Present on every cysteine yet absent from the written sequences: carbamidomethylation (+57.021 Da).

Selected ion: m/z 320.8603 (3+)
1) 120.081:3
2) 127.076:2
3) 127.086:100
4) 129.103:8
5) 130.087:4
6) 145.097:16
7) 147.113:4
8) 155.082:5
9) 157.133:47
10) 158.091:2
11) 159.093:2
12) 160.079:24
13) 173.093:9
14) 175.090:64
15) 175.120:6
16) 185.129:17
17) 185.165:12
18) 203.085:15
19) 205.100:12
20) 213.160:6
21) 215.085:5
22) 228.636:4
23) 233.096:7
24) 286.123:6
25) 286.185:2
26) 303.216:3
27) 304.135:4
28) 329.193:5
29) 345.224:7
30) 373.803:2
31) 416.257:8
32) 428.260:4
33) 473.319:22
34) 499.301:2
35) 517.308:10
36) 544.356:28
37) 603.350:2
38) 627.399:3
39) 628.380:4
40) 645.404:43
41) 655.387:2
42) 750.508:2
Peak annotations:
129.103  y1-H2O
130.087  y1-NH3
147.113  y1
157.133  a2
185.129  b2
286.123  internal-AMT-H2O
286.185  y2-NH3
303.216  y2
304.135  internal-AMT
473.319  y4
544.356  y5
627.399  y6-H2O
628.380  y6-NH3
645.404  y6
Sequence: LAMTAGIRK
Conf.: 99%
Not ruled out: none
Modifications: none
Elemental formula: C41H77N13O11S
Calculated monoisotopic mass: 959.5586 Da
Precursor mass error: +0.5 ppm
Intensity explained: 37%
Backbone bonds with an ion: 6 of 8
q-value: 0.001

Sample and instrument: The peptides result from digestion with trypsin. Acquired on Q Exactive HF with HCD.